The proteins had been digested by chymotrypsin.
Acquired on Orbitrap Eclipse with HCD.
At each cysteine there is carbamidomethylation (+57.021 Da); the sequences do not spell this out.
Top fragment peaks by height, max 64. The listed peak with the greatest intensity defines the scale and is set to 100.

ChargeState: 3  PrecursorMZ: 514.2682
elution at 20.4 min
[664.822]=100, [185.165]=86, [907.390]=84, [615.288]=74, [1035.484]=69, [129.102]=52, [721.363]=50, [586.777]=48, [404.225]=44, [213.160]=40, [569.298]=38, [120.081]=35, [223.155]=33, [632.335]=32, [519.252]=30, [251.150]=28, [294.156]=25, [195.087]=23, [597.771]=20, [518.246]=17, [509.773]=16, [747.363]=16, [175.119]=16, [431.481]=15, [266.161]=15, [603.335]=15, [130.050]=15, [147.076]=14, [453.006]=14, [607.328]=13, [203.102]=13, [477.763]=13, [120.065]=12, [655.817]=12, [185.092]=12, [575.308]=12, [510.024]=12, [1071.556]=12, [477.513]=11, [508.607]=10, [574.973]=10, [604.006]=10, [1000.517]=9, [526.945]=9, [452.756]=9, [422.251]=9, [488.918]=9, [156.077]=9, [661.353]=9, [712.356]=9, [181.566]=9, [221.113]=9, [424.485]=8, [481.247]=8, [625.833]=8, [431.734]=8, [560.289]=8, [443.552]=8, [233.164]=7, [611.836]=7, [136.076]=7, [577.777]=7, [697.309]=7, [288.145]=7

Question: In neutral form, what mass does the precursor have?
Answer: 1539.783 Da, obtained as 3 × (m/z − 1.00728).

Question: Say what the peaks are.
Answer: 175.119 y1, 404.225 y3, 519.252 y4, 632.335 y5, 747.363 y6, 907.390 y7, 1035.484 y8, 518.246 y8 2+, 586.777 y9 2+, 615.288 y10 2+, 664.822 y11 2+, 443.552 y11 3+, 721.363 y12 2+, 481.247 y12 3+, 213.160 b2, 577.777 y9-H2O 2+, 655.817 y11-H2O 2+, 712.356 y12-H2O 2+, 560.289 b10-H2O 2+, 185.165 a2, 195.087 GH internal, 266.161 HK internal, 294.156 VGH internal, 422.251 VGHK internal

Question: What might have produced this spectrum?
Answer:
1) VLVGHKCDLDTQR (0.99)